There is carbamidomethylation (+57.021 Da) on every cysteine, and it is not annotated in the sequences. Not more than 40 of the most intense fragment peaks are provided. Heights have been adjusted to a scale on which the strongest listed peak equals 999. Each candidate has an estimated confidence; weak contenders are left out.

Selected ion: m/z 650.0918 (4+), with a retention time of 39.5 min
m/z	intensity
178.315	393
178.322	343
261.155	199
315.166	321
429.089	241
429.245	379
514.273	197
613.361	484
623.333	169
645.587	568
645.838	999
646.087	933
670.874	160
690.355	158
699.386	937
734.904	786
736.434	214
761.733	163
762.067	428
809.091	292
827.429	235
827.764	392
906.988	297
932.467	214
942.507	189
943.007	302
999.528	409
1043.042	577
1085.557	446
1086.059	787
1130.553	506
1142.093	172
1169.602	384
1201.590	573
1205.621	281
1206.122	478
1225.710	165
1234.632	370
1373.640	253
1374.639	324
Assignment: TAAAPLPPRPVHDGAAVSSANSTPQGK (confidence 0.99)
PTMs: none
Elemental formula: C111H181N35O37
Precursor mass error: +0.9 ppm
Share of listed intensity explained: 89%
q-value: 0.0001
Peaks accounted for: c(3) = 261.16; b(4) = 315.17; y(4) = 429.25; z(5) = 514.27; c(12)(2+) = 613.36; precursor-18(4+) = 645.59; precursor-17(4+) = 645.84; precursor-17(4+) 13C = 646.09; c(13)(2+) = 670.87; c(14)(2+) = 699.39; c(15)(2+) = 734.90; c(8) = 736.43; y(23)(3+) = 761.73; y(23)(3+) 13C = 762.07; y(25)(3+) = 809.09; z(26)(3+) = 827.43; z(26)(3+) 13C = 827.76; c(19)(2+) = 906.99; c(20)(2+) = 942.51; c(20)(2+) 13C = 943.01; c(21)(2+) = 999.53; c(22)(2+) = 1043.04; z(22)(2+) = 1085.56; z(22)(2+) 13C = 1086.06; z(12) = 1130.55; y(23)(2+) = 1142.09; z(24)(2+) = 1169.60; z(13) = 1201.59; c(25)(2+) = 1206.12; c(12) = 1225.71; c(26)(2+) = 1234.63; z(15) = 1373.64; z(15)+1 = 1374.64

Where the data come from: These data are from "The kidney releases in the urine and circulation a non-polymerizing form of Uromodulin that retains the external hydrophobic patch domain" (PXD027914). Cleaved with trypsin. The experiment used EThcD for fragmentation.